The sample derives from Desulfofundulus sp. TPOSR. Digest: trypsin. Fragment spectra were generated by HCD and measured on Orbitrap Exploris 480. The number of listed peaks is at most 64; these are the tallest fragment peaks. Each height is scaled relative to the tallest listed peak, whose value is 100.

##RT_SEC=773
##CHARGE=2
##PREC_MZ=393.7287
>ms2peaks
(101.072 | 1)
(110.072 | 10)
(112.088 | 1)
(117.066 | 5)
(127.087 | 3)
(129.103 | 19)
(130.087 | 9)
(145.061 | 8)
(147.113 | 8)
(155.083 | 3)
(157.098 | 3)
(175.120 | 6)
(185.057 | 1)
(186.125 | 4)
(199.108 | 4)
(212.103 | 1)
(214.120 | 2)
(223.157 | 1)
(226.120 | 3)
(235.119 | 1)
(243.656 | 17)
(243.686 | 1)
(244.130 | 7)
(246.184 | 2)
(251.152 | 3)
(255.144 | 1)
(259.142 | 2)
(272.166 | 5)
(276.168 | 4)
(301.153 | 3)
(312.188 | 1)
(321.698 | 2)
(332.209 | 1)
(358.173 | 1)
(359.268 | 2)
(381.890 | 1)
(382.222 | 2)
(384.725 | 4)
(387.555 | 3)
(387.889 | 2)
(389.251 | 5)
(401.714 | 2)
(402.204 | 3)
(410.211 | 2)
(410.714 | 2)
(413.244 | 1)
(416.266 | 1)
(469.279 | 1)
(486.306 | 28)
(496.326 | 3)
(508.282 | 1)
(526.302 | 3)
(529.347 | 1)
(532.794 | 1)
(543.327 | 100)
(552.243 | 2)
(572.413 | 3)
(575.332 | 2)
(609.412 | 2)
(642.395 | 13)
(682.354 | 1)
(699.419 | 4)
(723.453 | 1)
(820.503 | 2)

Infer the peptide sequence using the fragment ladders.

Precursor at m/z 393.7287 and 2+, hence neutral mass 785.443 Da.

y ladder (C-terminus first), start = water + proton (19.018):
y1 175.120: +156.102 = R
y2 276.168: +101.048 = T
y3 389.251: +113.083 = L/I
y4 486.306: +97.055 = P
y5 543.327: +57.021 = G
y6 642.395: +99.068 = V
y7 699.419: +57.024 = G
What is left from the last y ion to MH+: 87.03 = S

We read the b series from the N-terminus, starting from a proton (1.007):
b2 145.061: +144.054 = tentatively G + S, order unknown
b3 244.130: +99.069 = V
b4 301.153: +57.023 = G

The matched peptide reads SGVGPITR and has a calculated mass of 785.440 Da. The ladders do not distinguish L from I.

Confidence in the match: 99%
Fragment matches: y1 (175.120); y2 (276.168); y3 (389.251); y4 (486.306); y4^2 (243.656); y5 (543.327); y5^2 (272.166); y6 (642.395); y6^2 (321.698); y7 (699.419); b2 (145.061); b3 (244.130); b4 (301.153); y2-NH3 (259.142); y4-NH3 (469.279); y5-NH3 (526.302); b3-H2O (226.120); a2 (117.066); p-H2O^2 (384.725); GP-CO internal (127.087); GV-CO internal (129.103); GP internal (155.083); GV internal (157.098); GVG internal (214.120); imm(R-NH3) (112.088)